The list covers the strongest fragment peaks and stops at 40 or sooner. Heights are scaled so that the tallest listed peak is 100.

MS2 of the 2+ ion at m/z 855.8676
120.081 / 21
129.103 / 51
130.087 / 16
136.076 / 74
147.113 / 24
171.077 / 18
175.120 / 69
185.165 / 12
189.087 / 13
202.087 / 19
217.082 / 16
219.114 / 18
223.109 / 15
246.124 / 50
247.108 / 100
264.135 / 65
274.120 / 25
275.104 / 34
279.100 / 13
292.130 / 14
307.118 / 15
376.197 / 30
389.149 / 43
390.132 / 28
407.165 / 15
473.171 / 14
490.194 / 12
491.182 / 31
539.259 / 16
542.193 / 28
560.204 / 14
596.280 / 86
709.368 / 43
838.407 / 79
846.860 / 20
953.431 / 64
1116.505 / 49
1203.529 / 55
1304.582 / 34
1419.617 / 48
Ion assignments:
- y1 +R, 175.120
- y3 +SN, 376.197
- y4 +Y, 539.259
- y5 +G, 596.280
- y6 +L, 709.368
- y7 +E, 838.407
- y8 +D, 953.431
- y9 +Y, 1116.505
- y10 +S, 1203.529
- y11 +T, 1304.582
- y12 +D, 1419.617
- b2 +QY, 292.130
- b2-H2O, 274.120
- b2-NH3, 275.104
- b3-H2O, 389.149
- b3-NH3, 390.132
- b4-H2O, 490.194
- b4-NH3, 491.182
- a2, 264.135
- parent-H2O^2, 846.860
- int. TS-H2O, 171.077
- int. TS, 189.087
- int. DT, 217.082
- int. YD, 279.100
- imm Y, 136.076
Match: QYDTSYDELGYSNR (99%)
Calculated mass: 1709.7169 Da
Mass error: +2.2 ppm
Intensity explained: 70%
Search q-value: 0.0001
Observed mass: 1709.721 Da

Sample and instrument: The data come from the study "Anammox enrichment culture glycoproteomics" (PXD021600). Species listed for the study: Candidatus Kuenenia stuttgartensis and Candidatus Brocadia sapporoensis. Sample details: material: enrichment culture biomass. Enzyme: trypsin. Acquisition: HCD on Q Exactive.